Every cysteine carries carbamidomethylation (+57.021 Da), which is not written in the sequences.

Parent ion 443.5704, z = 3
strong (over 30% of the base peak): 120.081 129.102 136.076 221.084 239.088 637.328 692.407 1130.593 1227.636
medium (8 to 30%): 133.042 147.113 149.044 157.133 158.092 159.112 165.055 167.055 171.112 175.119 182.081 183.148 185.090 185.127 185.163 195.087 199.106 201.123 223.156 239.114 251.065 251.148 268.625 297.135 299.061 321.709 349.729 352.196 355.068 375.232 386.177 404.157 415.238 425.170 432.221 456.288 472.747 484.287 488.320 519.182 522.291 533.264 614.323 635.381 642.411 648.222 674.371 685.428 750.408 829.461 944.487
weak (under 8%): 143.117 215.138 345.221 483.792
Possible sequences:
* TPSVDHGFLVTR: secure
Chemical formula: C59H93N17O18
Calculated monoisotopic mass: 1327.6884 Da
Explained intensity: 35%
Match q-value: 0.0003
Taxon: Homo sapiens
Cleavage: one end was not made by the enzyme
Residues the ladder does not order: S3-V4, V10-T11
Matched peaks: y1 +R 175.119; y3 +VT 375.232; y4 +L 488.320; y5 +F 635.381; y6 +G 692.407; y7 +H 829.461; y7++ 415.238; y8 +D 944.487; y8++ 472.747; y10 +SV 1130.593; y11 +P 1227.636; y11++ 614.323; b2 +TP 199.106; y1-NH3 158.092; a2 171.112; imm. F 120.081

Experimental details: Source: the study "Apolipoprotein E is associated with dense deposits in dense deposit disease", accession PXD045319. The sample under study is from Homo sapiens. The sample: material: laser-microdissected glomeruli (FFPE kidney biopsy). Protease used: trypsin.